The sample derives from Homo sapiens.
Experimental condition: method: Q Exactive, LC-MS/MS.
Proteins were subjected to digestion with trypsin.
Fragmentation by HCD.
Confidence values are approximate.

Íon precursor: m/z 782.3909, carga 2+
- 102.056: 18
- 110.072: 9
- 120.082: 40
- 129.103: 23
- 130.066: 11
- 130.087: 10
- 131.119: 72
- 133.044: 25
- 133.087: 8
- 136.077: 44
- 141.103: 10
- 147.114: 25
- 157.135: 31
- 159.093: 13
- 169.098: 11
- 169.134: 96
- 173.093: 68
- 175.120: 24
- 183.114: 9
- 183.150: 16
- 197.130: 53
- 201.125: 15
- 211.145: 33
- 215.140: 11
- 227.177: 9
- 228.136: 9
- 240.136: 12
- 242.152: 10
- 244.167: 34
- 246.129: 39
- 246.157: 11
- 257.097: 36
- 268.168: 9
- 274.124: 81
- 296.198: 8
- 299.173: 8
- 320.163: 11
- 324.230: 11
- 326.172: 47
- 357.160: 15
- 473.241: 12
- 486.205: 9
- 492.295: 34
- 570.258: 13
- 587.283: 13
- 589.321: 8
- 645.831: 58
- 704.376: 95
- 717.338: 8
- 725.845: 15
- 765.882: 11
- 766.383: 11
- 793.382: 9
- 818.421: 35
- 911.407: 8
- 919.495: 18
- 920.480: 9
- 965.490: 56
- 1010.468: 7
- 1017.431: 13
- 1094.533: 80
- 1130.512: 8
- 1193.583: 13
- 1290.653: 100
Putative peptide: IC[Carbamidomethyl]PVEFNPN[Deamidated]FVAR [99%]
Molecular formula: C71H106N18O20S
Share of listed intensity explained: 58%
Protein's organism: Homo sapiens
Neutral mass: 1562.767 Da
Order taken from the database: P3-V4, P8-N9, F10-V11
Annotated peaks: immonium E (102.056) | immonium F (120.082) | immonium C(cam) (133.044) | internal PV-CO (169.134) | y1 (175.120) | internal PV (197.130) | a2 (246.129) | y2 (246.157) | b2 (274.124) | internal PVE (326.172) | internal C[Carbamidomethyl]PV (357.160) | internal PVEF (473.241) | internal C[Carbamidomethyl]PVE (486.205) | y4 (492.295) | internal PVEFN (587.283) | y11²⁺ (645.831) | y6 (704.376) | y12-NH3²⁺ (717.338) | y12²⁺ (725.845) | y7 (818.421) | y8 (965.490) | y9 (1094.533) | y11 (1290.653)